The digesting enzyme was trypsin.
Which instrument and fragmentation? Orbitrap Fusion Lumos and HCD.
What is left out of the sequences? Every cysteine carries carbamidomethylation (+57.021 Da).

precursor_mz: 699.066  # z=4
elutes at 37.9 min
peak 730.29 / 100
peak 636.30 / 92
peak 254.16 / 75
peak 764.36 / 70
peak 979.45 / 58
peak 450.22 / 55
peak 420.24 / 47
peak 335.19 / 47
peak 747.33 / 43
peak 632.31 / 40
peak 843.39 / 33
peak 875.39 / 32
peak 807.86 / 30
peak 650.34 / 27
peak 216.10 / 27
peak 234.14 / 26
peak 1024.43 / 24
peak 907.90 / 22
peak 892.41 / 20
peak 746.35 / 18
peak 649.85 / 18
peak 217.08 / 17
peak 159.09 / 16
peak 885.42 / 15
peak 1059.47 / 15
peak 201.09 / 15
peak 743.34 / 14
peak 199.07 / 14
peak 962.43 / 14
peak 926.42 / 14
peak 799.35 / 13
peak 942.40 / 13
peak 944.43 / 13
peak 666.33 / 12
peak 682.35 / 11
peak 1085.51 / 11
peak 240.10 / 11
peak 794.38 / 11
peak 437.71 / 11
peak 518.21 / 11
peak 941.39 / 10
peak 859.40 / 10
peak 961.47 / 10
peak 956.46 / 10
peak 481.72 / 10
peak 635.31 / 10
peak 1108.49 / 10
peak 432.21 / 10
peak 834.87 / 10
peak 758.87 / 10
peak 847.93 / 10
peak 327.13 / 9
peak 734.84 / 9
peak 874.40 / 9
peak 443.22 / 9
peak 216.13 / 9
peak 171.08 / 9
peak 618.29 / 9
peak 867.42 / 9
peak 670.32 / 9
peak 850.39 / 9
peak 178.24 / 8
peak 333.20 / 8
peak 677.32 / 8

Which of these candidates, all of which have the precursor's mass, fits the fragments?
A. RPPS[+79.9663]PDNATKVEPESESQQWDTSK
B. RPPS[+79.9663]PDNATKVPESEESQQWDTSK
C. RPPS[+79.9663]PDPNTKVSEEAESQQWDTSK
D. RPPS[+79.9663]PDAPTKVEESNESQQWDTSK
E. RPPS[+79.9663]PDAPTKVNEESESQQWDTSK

It is C, RPPS[+79.9663]PDPNTKVSEEAESQQWDTSK.

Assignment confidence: high
Matched peaks: {"199.07": "internal SE-H2O", "201.09": "internal EA", "216.10": "internal NT", "216.13": "y2-H2O", "217.08": "internal SE", "234.14": "y2", "254.16": "b2", "327.13": "internal DPN", "333.20": "b3-H2O", "335.19": "y3", "420.24": "b4-H3PO4", "432.21": "y4-H2O", "437.71": "y7-H2O(2+)", "450.22": "y4", "481.72": "y8-NH3(2+)", "518.21": "b4", "618.29": "y16(3+)", "632.31": "b6-H3PO4", "635.31": "b11(2+)", "636.30": "y5", "730.29": "b6", "743.34": "b13(2+)", "746.35": "y6-H2O", "747.33": "y6-NH3", "758.87": "b14-H3PO4(2+)", "764.36": "y6", "799.35": "b14-NH3(2+)", "807.86": "b14(2+)", "834.87": "b15-NH3(2+)", "843.39": "b15(2+)", "874.40": "y7-H2O", "875.39": "y7-NH3", "892.41": "y7", "907.90": "b16(2+)", "941.39": "b8", "962.43": "y8-NH3", "979.45": "y8", "1024.43": "b9-H2O", "1108.49": "y9"}